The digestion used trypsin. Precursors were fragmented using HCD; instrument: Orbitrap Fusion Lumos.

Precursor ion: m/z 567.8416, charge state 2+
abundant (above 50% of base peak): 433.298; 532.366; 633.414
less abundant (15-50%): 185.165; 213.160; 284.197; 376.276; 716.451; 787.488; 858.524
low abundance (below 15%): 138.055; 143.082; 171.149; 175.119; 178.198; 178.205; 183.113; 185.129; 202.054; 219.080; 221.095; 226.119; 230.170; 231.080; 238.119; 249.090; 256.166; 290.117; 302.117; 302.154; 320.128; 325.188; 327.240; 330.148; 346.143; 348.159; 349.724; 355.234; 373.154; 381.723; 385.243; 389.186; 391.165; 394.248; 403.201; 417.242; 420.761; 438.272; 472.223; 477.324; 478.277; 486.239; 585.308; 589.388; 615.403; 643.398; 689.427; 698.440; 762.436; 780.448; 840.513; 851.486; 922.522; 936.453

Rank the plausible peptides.
  VIAAM(ox)TVGK(tmt) - 0.99

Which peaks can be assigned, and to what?
433.298 is y2 | 633.414 is y4 | 532.366 is y3 | 185.165 is a2 | 716.451 is y5-CH4SO | 213.160 is b2 | 858.524 is y7-CH4SO | 787.488 is y6-CH4SO | 284.197 is b3 | 376.276 is y1 | 230.170 is intact tag | 780.448 is y5 | 922.522 is y7 | 290.117 is int AAM(ox) | 615.403 is y4-H2O | 219.080 is int AM(ox) | 851.486 is y6 | 381.723 is y5-H2O^2+ | 302.117 is int AM(ox)T-H2O | 355.234 is b4 | 249.090 is int M(ox)T | 231.080 is int M(ox)T-H2O | 256.166 is int IAA | 143.082 is int AA | 391.165 is int AAM(ox)T | 327.240 is a4 | 438.272 is b5-CH4SO | 417.242 is y6-H2O^2+ | 185.129 is int IA | 762.436 is y5-H2O | 320.128 is int AM(ox)T | 330.148 is int M(ox)TV-H2O | 403.201 is int IAAM(ox) | 221.095 is int M(ox)T-CO | 585.308 is b6-H2O | 348.159 is int M(ox)TV

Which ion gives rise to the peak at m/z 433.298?
You are looking at y2 at m/z 433.298, which corresponds to the last 2 residues (GK), charge 1+.

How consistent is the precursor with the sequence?
The theoretical value, m/z 567.8413, yields a relative error of +0.5 ppm.

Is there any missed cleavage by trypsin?
The peptide contains none.

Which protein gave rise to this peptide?
AP-2 complex subunit beta (Ap2b1, Q9DBG3), residues 37 to 45.